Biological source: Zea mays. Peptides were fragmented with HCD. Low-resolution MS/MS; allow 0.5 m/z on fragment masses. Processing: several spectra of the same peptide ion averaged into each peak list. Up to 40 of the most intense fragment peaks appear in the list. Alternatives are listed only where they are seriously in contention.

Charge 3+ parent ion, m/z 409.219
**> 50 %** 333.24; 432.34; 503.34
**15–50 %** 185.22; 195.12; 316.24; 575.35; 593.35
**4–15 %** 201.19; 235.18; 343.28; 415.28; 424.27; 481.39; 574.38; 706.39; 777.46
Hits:
- WGHTQIAVGTR	0.90
Stretches of unproven order: W1-I6, G9-R11
Peak assignments: y3-17 at 316.24; y3 at 333.24; y4-17 at 415.28; y4 at 432.34; y5 at 503.34; b6-17 at 706.39; b7-17 at 777.46